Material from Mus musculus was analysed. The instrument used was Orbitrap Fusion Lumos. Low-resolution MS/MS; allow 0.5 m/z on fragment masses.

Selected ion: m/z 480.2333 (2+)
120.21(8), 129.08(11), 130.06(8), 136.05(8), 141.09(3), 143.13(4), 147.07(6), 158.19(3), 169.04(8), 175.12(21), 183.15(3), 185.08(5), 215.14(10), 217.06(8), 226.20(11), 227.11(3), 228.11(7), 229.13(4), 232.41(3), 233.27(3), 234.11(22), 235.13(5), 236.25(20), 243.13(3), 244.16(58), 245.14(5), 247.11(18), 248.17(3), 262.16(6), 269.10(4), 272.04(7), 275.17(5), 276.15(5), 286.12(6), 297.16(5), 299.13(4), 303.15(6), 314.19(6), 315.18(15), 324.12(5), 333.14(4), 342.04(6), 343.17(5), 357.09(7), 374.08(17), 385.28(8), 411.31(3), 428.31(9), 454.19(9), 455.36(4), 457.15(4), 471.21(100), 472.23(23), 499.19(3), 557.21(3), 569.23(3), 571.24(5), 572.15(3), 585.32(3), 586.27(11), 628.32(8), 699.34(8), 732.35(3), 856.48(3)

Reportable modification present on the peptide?
Yes (cyclisation to pyroglutamate on the N-terminus).

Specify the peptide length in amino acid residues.
Peptide length = 8 residues.

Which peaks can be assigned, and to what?
175.12 -> y1 | 303.15 -> y2 | 236.25 -> y4++ | 586.27 -> y5 | 275.17 -> b2 | 286.12 -> y2-NH3 | 454.19 -> y4-NH3 | 247.11 -> a2 | 374.08 -> b3 or y3 | 136.05 -> immonium Y | 455.36 -> y4-NH3 isotope

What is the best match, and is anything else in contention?
[-17.0265]-QYVDPAQR (confidence 0.99)

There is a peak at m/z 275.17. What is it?
m/z 275.17 is assigned as b2, that is, the first 2 residues (QY), charge 1+.

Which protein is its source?
Methyltransferase-like 26 (Mettl26, Q9DCS2), residues 20 to 27.